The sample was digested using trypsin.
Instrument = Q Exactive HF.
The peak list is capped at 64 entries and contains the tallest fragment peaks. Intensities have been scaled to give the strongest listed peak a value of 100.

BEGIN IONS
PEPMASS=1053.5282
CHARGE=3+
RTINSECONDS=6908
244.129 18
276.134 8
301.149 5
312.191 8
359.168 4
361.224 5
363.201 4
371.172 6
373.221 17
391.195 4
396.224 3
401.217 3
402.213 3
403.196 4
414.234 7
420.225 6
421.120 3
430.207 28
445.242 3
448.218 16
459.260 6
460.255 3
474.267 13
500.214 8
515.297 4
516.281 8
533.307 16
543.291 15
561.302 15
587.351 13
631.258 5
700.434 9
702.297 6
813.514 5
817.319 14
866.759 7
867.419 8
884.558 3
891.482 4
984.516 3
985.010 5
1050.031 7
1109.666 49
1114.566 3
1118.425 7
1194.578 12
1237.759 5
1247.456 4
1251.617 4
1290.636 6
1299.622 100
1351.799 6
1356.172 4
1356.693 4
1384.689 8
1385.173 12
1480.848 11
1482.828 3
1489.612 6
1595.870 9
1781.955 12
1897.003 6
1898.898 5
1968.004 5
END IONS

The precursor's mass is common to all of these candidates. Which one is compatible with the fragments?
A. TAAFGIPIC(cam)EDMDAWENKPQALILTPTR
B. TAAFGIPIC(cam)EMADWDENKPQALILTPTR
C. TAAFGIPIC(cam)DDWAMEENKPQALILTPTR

B. The matched b and y ions number 20 for A, 26 for B and 19 for C.

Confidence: 0.99
Ions assigned:
373.22 → y3
474.27 → y4
587.35 → y5
700.43 → y6
813.51 → y7
884.56 → y8
1109.67 → y10
1237.76 → y11
1351.80 → y12
1480.85 → y13
1595.87 → y14
1781.96 → y15
891.48 → y15++
1897.00 → y16
1968.00 → y17
984.52 → y17++
1050.03 → y18++
1114.57 → y19++
1194.58 → y20++
1299.62 → y22++
1356.17 → y23++
1384.69 → y24++
244.13 → b3
391.20 → b4
448.22 → b5
561.30 → b6
1290.64 → y22-H2O++
430.21 → b5-H2O
543.29 → b6-H2O
1385.17 → b25-NH3++
363.20 → a4
420.23 → a5
533.31 → a6
276.13 → AFG internal
312.19 → LTP internal
371.17 → PIC(cam) internal
421.12 → C(cam)EM internal
500.21 → PIC(cam)E internal
631.26 → PIC(cam)EM internal
702.30 → PIC(cam)EMA internal
985.01 → y17++ isotope